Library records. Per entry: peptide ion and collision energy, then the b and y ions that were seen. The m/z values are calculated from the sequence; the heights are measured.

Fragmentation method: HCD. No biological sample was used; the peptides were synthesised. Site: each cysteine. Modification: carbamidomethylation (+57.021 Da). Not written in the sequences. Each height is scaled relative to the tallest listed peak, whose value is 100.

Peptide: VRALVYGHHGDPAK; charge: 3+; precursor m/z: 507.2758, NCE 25
147.113 8 y1
218.150 2 y2
312.659 3 y6^2+
315.203 45 y3
381.188 2 y7^2+
448.759 4 b8^2+
487.251 4 y5
517.288 6 b9^2+
539.366 2 b5
545.799 1 b10^2+
603.312 100 b11^2+
624.310 5 y6
651.839 3 b12^2+
687.357 18 b13^2+
702.430 1 b6
759.451 4 b7
896.510 6 b8

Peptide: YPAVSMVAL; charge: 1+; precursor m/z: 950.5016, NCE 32
261.123 34 b2
332.160 100 b3
431.229 53 b4
518.261 24 b5
649.301 51 b6
748.370 30 b7
787.438 6 y8
819.407 9 b8

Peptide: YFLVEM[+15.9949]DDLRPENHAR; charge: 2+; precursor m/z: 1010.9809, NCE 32
175.119 37 y1
246.156 6 y2
311.139 33 b2
383.215 8 y3
424.223 28 b3
496.773 100 y8^2+
523.292 5 b4
554.286 56 y9^2+
611.800 7 y10^2+
685.318 8 y11^2+
723.353 38 y6
992.538 37 y8
1107.565 8 y9
1298.609 5 b10

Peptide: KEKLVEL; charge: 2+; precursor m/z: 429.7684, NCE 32
132.102 100 y1
258.145 21 b2
261.145 8 y2
299.700 4 b5^2+
364.221 12 b6^2+
386.240 15 b3
499.324 14 b4
598.392 29 b5
601.392 11 y5
727.435 39 b6
730.435 17 y6

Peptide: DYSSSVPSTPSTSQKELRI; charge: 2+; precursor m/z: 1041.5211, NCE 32
279.098 32 b2
288.203 7 y2
366.130 33 b3
401.287 15 y3
530.330 7 y4
540.194 11 b5
579.828 28 y10^2+
630.351 11 y11^2+
639.262 6 b6
658.425 5 y5
722.394 97 y13^2+
771.928 11 y14^2+
786.483 4 y6
815.444 3 y15^2+
873.515 7 y7
974.563 5 y8
1158.648 57 y10
1259.695 4 y11
1346.727 10 y12
1443.780 100 y13

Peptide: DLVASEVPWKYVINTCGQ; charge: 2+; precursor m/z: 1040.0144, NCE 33
147.076 32 y1
204.098 28 y2
229.118 98 b2
328.187 100 b3
364.129 77 y3
399.224 54 b4
465.176 29 y4
486.256 18 b5
563.301 1 b10^2+
579.219 17 y5
615.298 34 b6
644.832 1 b11^2+
683.335 1 y11^2+
692.303 10 y6
714.367 17 b7
791.372 4 y7
811.420 2 b8
954.435 2 y8
997.499 1 b9
1082.530 6 y9
1288.657 8 b11
1365.662 14 y11
1387.726 4 b12

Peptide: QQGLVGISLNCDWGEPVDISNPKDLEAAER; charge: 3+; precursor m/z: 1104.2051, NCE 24
175.119 8 y1
257.124 12 b2
427.230 18 b4
446.236 8 y4
514.772 8 y9^2+
526.298 15 b5
571.794 2 y10^2+
583.320 5 b6
615.310 8 y11^2+
671.852 12 y12^2+
688.362 5 y6
696.404 18 b7
729.365 12 y13^2+
803.389 10 y7
827.426 40 y15^2+
891.947 8 y16^2+
920.458 25 y17^2+
1013.497 25 y18^2+
1028.537 12 y9
1071.011 8 y19^2+
1151.026 18 y20^2+
1208.048 30 y21^2+
1229.612 10 y11
1264.590 18 y22^2+
1308.106 100 y23^2+
1364.648 12 y24^2+
1393.159 88 y25^2+
1442.693 27 y26^2+
1457.723 5 y13
1527.745 15 y28^2+
1528.721 15 b14
1653.844 8 y15

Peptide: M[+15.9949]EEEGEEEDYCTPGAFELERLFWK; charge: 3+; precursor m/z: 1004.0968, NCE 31
147.113 32 y1
277.085 80 b2
333.192 46 y2
406.128 82 b3
480.261 18 y3
496.290 6 y7^2+
535.170 24 b4
592.192 8 b5
698.375 8 y11^2+
721.234 12 b6
746.901 92 y12^2+
749.446 22 y5
797.425 22 y13^2+
850.277 10 b7
877.440 16 y14^2+
878.488 18 y6
958.972 26 y15^2+
991.572 22 y7
1016.485 16 y16^2+
1081.007 16 y17^2+
1094.347 10 b9
1120.615 22 y8
1145.528 24 y18^2+
1238.560 22 y20^2+
1267.683 36 y9
1303.081 6 y21^2+
1338.720 14 y10
1367.603 6 y22^2+
1395.742 16 y11
1492.795 100 y12
1593.842 18 y13
1753.873 10 y14

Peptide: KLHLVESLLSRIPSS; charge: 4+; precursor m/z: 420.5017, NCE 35
106.050 100 y1
193.082 10 y2
242.186 12 b2
246.668 5 b4^2+
290.135 21 y3
296.202 19 b5^2+
360.724 24 b6^2+
379.245 36 b3
404.240 56 b7^2+
426.263 40 b11^3+
460.782 17 b8^2+
463.957 4 b12^3+
492.329 34 b4
559.320 12 y5
560.840 3 b10^2+
591.398 18 b5
638.890 50 b11^2+
646.352 70 y6
695.432 10 b12^2+
720.440 10 b6
759.436 11 y7
807.472 32 b7
920.556 10 b8

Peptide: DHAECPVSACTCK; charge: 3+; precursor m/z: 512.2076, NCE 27
147.113 2 y1
253.093 5 b2
284.615 2 y4^2+
307.105 7 b5^2+
307.143 5 y2
320.133 2 y5^2+
324.130 3 b3
355.632 9 b6^2+
363.649 4 y6^2+
405.166 2 b7^2+
408.191 6 y3
448.682 6 b8^2+
453.173 7 b4
461.710 4 y8^2+
568.222 14 y4
613.203 84 b5
639.259 17 y5
710.256 3 b6
726.291 100 y6
809.325 5 b7
825.359 3 y7
922.412 2 y8

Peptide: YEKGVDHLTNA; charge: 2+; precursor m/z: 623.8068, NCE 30
204.098 61 y2
293.113 80 b2
305.146 63 y3
415.196 58 b7^2+
418.230 12 y4
421.208 11 b3
471.738 39 b8^2+
477.754 91 y9^2+
522.261 100 b9^2+
542.275 38 y10^2+
555.289 35 y5
577.298 21 b5
579.283 67 b10^2+
670.315 24 y6
692.325 20 b6
769.384 9 y7
826.405 92 y8
829.384 57 b7
942.468 79 b8
954.500 93 y9
1043.516 39 b9

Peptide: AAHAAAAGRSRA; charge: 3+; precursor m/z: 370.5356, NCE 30
143.081 8 b2
280.140 12 b3
309.178 4 y6^2+
333.188 2 y3
344.696 12 y7^2+
351.178 5 b4
380.215 67 y8^2+
415.733 100 y9^2+
484.263 27 y10^2+
519.781 5 y11^2+
759.422 2 y8

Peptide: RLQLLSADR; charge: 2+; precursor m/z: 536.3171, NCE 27
175.119 100 y1
270.192 2 b2
361.183 2 y3
398.251 4 b3
448.215 3 y4
511.335 4 b4
561.299 4 y5
624.419 11 b5
674.383 3 y6
711.451 4 b6
782.488 7 b7
802.442 4 y7
897.515 82 b8
915.526 12 y8